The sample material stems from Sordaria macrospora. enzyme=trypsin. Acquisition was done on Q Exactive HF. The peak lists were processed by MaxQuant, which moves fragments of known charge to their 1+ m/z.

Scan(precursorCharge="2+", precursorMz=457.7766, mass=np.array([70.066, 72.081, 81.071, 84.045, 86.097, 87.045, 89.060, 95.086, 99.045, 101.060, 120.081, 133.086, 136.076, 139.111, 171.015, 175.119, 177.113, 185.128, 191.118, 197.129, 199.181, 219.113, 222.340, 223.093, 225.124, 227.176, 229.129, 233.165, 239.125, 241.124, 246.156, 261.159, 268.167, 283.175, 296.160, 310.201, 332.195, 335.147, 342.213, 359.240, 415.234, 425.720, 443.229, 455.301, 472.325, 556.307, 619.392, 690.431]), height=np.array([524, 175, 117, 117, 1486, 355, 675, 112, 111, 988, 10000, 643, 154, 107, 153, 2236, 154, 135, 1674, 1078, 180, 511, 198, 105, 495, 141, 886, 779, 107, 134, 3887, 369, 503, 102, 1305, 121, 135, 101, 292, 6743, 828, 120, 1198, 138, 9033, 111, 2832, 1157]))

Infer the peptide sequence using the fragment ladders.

The precursor appears at m/z 457.7766 with charge 2+; its neutral mass is 913.539 Da.

The y ladder begins at 19.018 (water plus a proton) and is read from the C-terminus:
y1 175.119: +156.101 = R
y2 246.156: +71.037 = A
y3 359.240: +113.084 = L/I
y4 472.325: +113.085 = L/I
y5 619.392: +147.067 = F
y6 690.431: +71.039 = A
From: last y ion; to: whole peptide (MH+); difference: 224.11 = an open gap

b ladder as read from the N-terminus, with a proton (1.007) as the base:
b(n) 225.124: +224.117 = an open gap
b(n) 296.160: +71.036 = A
b(n) 443.229: +147.069 = F

Reading, N- to C-terminus: [gap 224.117]AFLLAR (unresolved stretches are given as masses). L = Leu or Ile.

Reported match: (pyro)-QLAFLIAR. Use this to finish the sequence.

(pyro)-QL weighs 224.116, for the gap of 224.117.
Calculated mass 913.539 Da; observed 913.539 Da.

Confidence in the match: 0.99
Interpreted peaks:
84.045,a(1)
86.097,L/I immonium
120.081,F immonium
175.119,y(1)
185.128,int. LA
191.118,int. AF-CO
197.129,a(2)
199.181,int. LI-CO
219.113,int. AF
225.124,b(2)
227.176,int. LI
229.129,y(2)-NH3
233.165,int. FL-CO
246.156,y(2)
261.159,int. FL
268.167,a(3)
296.160,b(3)
310.201,y(5)^2+
332.195,int. LAF
342.213,y(3)-NH3
359.240,y(3)
415.234,a(4)
443.229,b(4)
455.301,y(4)-NH3
472.325,y(4)
619.392,y(5)
690.431,y(6)